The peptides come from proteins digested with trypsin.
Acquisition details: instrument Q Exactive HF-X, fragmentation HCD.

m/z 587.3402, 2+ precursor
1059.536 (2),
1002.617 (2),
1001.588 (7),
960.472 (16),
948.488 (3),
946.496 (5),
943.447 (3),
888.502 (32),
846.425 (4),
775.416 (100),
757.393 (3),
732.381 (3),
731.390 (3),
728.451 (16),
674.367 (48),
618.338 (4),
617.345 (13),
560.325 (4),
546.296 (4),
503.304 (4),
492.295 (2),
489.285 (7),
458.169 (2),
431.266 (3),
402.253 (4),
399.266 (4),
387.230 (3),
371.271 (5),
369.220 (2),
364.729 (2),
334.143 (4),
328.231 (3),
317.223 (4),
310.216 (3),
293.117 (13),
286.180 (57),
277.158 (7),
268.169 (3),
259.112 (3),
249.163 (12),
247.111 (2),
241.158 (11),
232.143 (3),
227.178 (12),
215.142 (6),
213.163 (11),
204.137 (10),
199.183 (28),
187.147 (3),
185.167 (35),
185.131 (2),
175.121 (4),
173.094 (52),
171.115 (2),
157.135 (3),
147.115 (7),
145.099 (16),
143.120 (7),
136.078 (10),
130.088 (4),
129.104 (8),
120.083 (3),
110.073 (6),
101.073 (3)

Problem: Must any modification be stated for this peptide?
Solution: No modification to report.

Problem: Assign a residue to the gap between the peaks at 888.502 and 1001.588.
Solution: The residue matching the gap of 113.086 is leucine or isoleucine (L/I), residue mass 113.084.

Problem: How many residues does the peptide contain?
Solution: Length: 13 residues.

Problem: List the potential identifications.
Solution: {"TALITGGASGLGR": "99%"}

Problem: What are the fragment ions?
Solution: 143.12 = internal-GL-CO, 145.10 = a2, 157.14 = internal-AL-CO, 171.12 = internal-GL, 173.09 = b2, 175.12 = y1, 185.13 = internal-AL, 187.15 = internal-IT-CO, 199.18 = internal-LI-CO, 215.14 = internal-IT, 227.18 = internal-LI, 232.14 = y2, 268.17 = b3-H2O, 286.18 = b3, 371.27 = a4, 399.27 = b4, 402.25 = y4, 489.29 = y5, 492.30 = y11-H2O++, 560.33 = y6, 617.35 = y7, 674.37 = y8, 775.42 = y9, 888.50 = y10, 1001.59 = y11
Another precursor seems to contribute: IVNNNDWLGK, charge 2, m/z 586.81; its peaks: 147.12 = y1, 204.14 = y2, 213.16 = b2, 317.22 = y3, 503.30 = y4, 618.34 = y5, 732.38 = y6, 846.43 = y7, 960.47 = y8, 1059.54 = y9